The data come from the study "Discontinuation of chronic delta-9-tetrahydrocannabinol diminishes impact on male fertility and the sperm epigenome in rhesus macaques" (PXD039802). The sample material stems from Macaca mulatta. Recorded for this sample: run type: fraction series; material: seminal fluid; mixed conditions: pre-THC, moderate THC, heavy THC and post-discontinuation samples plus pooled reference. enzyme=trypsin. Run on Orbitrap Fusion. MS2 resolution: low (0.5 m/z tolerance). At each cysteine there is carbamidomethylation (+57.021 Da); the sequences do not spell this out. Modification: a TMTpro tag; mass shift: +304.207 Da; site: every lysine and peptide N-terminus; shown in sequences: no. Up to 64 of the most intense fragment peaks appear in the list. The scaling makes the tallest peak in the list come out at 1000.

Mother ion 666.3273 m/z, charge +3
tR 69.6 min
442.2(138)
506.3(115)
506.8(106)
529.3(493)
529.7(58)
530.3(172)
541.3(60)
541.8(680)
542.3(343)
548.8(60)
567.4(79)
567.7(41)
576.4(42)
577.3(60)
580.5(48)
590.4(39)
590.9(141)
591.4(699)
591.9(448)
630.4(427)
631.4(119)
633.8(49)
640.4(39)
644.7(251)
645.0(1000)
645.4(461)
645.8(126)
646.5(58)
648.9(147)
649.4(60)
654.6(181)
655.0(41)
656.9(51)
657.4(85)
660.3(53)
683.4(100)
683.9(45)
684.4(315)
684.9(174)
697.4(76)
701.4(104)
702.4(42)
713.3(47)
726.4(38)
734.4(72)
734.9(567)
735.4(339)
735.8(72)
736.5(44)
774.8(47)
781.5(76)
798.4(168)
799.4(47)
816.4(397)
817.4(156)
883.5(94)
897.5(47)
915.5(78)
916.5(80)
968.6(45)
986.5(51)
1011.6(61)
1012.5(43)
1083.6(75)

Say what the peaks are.
529.3 y4 | 630.4 y5 +T | 701.4 y6 +A | 816.4 y7 +D | 915.5 y8 +V | 986.5 y9 +A | 640.4 b3 +GYD | 697.4 b4 +G | 883.5 b5 +W | 442.2 b5++ | 1011.6 b6 +Q | 506.3 b6++ | 541.8 b7++ +A | 591.4 b8++ +V | 648.9 b9++ +D | 684.4 b10++ +A | 734.9 b11++ +T | 683.4 y6-H2O | 798.4 y7-H2O | 631.4 y5 13C | 702.4 y6 13C | 799.4 y7-H2O 13C | 817.4 y7 13C | 1012.5 b6 13C

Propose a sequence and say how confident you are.
GYDGWQAVDATPQER, very high

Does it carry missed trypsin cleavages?
None present.

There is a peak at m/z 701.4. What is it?
m/z 701.4 = y6; the last 6 residues (ATPQER), charge 1+.